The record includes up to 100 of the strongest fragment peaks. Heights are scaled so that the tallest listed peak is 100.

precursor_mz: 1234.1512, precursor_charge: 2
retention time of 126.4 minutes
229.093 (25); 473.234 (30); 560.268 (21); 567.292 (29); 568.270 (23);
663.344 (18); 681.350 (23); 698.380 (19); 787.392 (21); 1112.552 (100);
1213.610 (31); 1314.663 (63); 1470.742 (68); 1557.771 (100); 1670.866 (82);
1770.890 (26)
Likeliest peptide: NGGLATALVLSGVTTPEVLNSPDNK (0.90)
PTMs: none
Chemical formula: C106H179N29O38
Mass error: -3.5 ppm
Cleavages seen: 11 of 24
Observed mass: 2466.288 Da
Labelled peaks:
229.09 → b3+
473.23 → y4+
560.27 → y5+
567.29 → b7-H2O+
568.27 → b7-NH3+
681.35 → b8-NH3+
698.38 → b8+
787.39 → y7+
1112.55 → y10+
1213.61 → y11+
1314.66 → y12+
1470.74 → y14+
1557.77 → y15+
1670.87 → y16+

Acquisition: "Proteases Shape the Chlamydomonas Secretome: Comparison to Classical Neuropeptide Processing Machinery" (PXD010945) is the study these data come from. Sample source (organism): Chlamydomonas reinhardtii. Recorded for this sample: material: soluble secretome of mating gametes; extract: SDS-PAGE gel slice, tryptic digest. Digestion: trypsin. Instrument for these spectra: Orbitrap Fusion.